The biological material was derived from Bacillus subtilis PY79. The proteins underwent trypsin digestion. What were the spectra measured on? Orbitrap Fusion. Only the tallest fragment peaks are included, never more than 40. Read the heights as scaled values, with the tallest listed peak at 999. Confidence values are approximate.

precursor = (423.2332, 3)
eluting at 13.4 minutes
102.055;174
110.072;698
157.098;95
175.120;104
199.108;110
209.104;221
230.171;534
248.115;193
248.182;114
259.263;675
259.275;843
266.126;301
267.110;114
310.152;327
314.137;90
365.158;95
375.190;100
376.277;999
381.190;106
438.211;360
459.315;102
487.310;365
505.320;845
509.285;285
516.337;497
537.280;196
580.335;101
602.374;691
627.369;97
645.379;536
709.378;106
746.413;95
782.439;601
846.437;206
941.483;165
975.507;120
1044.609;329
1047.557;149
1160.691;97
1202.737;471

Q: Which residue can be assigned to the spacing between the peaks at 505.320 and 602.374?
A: The step is 97.054; proline (P) has residue mass 97.053 and matches it.

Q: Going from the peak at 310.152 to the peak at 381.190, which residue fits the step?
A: The two peaks differ by 71.038; this matches alanine (A), residue mass 71.037.

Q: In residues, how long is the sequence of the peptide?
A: The peptide is 10 residues long.

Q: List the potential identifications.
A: TAHAGVEPEK(tmt), firm

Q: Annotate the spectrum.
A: 376.277 is y1, 505.320 is y2, 602.374 is y3, 310.152 is b3, 381.190 is b4, 438.211 is b5, 537.280 is b6, 487.310 is y2-H2O, 509.285 is a6, 266.126 is int(HAG), 102.055 is immonium E, 110.072 is immonium H, 230.171 is tag ion

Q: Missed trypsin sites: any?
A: None were missed.

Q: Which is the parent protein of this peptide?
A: Uncharacterized protein YqjE (yqjE, P54542), residues 189 to 198.

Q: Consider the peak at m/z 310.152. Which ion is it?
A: It is b3 at m/z 310.152: the first 3 residues (TAH), charge 1+.

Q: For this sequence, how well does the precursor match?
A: By calculation the m/z is 423.2330, which means an error of +0.5 ppm.